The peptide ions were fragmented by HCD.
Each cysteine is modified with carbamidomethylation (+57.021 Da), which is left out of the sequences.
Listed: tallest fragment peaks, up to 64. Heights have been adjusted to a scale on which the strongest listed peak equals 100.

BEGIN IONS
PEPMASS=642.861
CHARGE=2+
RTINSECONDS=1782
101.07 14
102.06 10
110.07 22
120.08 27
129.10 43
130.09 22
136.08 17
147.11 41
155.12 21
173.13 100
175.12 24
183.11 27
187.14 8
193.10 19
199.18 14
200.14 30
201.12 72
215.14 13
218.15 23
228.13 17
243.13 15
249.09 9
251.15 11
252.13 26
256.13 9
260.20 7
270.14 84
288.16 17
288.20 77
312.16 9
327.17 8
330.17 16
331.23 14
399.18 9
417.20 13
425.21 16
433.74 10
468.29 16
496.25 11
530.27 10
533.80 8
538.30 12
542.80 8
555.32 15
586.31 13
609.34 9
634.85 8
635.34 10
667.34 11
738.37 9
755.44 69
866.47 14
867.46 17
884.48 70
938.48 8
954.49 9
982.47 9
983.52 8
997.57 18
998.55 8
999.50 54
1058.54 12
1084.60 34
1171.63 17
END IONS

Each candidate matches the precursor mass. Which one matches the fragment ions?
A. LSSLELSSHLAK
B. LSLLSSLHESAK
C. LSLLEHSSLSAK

LSSLELSSHLAK, listed as A. Matched fragment ions of the b and y series: 15 for A, 7 for B and 8 for C.

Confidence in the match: high, 99%
Peaks accounted for: y1 = 147.11; y2 = 218.15; y3 = 331.23; y4 = 468.29; y5 = 555.32; y7 = 755.44; y8 = 884.48; y9 = 997.57; y10 = 1084.60; y10 2+ = 542.80; y11 = 1171.63; y11 2+ = 586.31; b2 = 201.12; b3 = 288.16; b9 = 954.49; y1-H2O = 129.10; y1-NH3 = 130.09; y2-H2O = 200.14; y5-NH3 = 538.30; y8-H2O = 866.47; y8-NH3 = 867.46; y8-H2O 2+ = 433.74; y10-H2O 2+ = 533.80; b2-H2O = 183.11; b3-H2O = 270.14; a2 = 173.13; int LE-CO = 215.14; int LE = 243.13; int HL = 251.15; int SLE = 330.17; int SSLE = 417.20; int LSSH = 425.21; imm E = 102.06; imm H = 110.07